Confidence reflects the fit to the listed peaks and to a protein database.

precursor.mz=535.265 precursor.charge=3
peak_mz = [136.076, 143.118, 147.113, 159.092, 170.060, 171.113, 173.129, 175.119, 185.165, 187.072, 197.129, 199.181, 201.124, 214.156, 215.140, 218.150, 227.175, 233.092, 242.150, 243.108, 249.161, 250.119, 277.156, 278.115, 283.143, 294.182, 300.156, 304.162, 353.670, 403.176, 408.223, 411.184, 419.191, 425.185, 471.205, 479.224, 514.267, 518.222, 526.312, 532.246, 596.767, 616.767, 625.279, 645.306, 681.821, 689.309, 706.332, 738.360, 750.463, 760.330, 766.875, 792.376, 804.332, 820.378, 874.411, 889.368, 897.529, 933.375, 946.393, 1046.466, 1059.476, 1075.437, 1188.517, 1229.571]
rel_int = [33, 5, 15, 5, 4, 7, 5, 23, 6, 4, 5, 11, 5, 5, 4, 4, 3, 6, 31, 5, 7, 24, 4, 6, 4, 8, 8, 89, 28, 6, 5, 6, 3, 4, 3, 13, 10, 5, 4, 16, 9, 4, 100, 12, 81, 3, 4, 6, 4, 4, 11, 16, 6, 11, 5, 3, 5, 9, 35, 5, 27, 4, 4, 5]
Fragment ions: none made
Candidate sequences: none found
Observed mass: 1602.773 Da

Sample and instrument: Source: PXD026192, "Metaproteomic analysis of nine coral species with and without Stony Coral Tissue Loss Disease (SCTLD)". Peptides were produced with trypsin as the protease. These spectra were measured on Orbitrap Fusion Lumos.